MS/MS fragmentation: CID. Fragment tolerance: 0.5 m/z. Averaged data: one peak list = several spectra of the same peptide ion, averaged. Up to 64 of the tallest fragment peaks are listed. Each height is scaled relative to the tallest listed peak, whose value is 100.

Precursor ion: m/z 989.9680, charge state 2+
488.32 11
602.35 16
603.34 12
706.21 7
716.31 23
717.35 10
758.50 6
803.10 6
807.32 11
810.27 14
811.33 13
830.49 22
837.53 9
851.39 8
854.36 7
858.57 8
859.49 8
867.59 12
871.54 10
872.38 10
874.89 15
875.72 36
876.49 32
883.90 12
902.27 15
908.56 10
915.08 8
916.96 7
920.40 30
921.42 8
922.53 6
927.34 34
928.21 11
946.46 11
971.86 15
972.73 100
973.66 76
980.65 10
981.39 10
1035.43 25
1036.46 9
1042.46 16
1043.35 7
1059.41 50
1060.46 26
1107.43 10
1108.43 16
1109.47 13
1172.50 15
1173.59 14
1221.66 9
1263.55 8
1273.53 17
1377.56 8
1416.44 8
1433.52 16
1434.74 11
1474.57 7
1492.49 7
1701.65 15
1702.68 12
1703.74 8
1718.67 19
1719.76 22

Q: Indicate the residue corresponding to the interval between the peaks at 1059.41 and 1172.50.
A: The separation is 113.09, consistent with leucine or isoleucine (L/I) at residue mass 113.08.

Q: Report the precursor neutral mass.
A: The neutral mass is 1977.921 Da, from (m/z − 1.00728) × 2.

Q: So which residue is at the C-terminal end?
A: Lysine (K)

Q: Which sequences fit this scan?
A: VLFGEC(cam)TLDNNNNNINK
Match confidence: confident, 99%

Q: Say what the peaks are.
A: 488.32 y4 | 602.35 y5 | 706.21 b6 | 716.31 y6 | 717.35 y6+i | 807.32 b7 | 810.27 y14^2 | 830.49 y7 | 883.90 y15^2 | 920.40 b8 | 921.42 b8+i | 927.34 y8-NH3 | 928.21 y8-NH3+i | 1035.43 b9 | 1036.46 b9+i | 1059.41 y9 | 1060.46 y9+i | 1172.50 y10 | 1173.59 y10+i | 1263.55 b11 | 1273.53 y11 | 1377.56 b12 | 1416.44 y12-NH3 | 1433.52 y12 | 1474.57 b13-NH3 | 1701.65 b15-NH3 | 1702.68 b15-NH3+i | 1718.67 b15 | 1719.76 b15+i

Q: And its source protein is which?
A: Guanylate cyclase alpha (GCalpha, Q8IHY1), residues 1727 to 1743.